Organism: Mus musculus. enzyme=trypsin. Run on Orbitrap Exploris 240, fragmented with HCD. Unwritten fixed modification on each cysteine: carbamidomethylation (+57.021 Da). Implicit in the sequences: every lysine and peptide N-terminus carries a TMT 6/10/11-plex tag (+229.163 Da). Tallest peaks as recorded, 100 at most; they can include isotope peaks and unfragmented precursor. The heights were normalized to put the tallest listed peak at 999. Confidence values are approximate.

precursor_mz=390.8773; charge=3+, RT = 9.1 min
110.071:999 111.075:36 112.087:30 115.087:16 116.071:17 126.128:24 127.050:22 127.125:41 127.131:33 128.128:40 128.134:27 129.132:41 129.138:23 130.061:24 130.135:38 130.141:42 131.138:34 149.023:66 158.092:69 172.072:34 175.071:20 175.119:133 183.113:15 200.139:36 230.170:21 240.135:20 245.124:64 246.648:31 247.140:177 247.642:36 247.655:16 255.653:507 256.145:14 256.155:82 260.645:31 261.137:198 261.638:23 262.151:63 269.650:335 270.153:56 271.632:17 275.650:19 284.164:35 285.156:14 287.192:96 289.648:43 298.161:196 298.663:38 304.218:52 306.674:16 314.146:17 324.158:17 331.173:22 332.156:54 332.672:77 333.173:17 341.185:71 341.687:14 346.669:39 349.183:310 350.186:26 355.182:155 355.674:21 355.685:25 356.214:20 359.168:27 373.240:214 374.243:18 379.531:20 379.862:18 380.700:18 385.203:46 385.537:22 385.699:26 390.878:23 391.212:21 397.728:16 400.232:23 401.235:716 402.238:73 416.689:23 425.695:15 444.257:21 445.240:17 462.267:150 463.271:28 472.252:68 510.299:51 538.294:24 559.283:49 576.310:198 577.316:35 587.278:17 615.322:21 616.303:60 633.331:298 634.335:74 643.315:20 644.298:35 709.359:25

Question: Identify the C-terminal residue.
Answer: R = arginine.

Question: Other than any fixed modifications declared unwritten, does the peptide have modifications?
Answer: None.

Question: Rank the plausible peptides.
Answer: GNHGNISSR
Posterior probability: 0.99
Competing matches: none

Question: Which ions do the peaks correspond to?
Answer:
y1: 175.119
y2: 262.151
y3: 349.183
y4: 462.267
y5: 576.310
y6: 633.331
y7^2: 385.699
b1: 287.192
b2: 401.235
b3: 538.294
b3^2: 269.650
b4^2: 298.161
b5: 709.359
b5^2: 355.182
y1-NH3: 158.092
y2-NH3: 245.124
y3-H2O: 331.173
y3-NH3: 332.156
y4-H2O: 444.257
y4-NH3: 445.240
y5-NH3: 559.283
y6-H2O: 615.322
y6-NH3: 616.303
b3-H2O^2: 260.645
b3-NH3^2: 261.137
b4-NH3^2: 289.648
b5-NH3^2: 346.669
a2: 373.240
a3: 510.299
precursor-NH3^3: 385.203
precursor^3: 390.878
internal GN: 172.072
internal SS: 175.071
internal GNI: 285.156
imm H: 110.071
imm R-NH3: 112.087
whole tag: 230.170
reporter ion: 126.128
reporter ion: 127.125
reporter ion: 127.131
reporter ion: 128.128
reporter ion: 128.134
reporter ion: 129.132
reporter ion: 129.138
reporter ion: 130.135
reporter ion: 130.141
reporter ion: 131.138
imm H+i: 111.075
b3-NH3^2+i: 261.638
b3^2+i: 270.153
b4^2+i: 298.663
y3+i: 350.186
b5^2+i: 355.685
a2+i: 374.243
precursor-NH3^3+i: 385.537
precursor^3+i: 391.212
b2+i: 402.238
y4+i: 463.271
y5+i: 577.316
y6+i: 634.335

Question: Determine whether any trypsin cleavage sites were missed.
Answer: None present.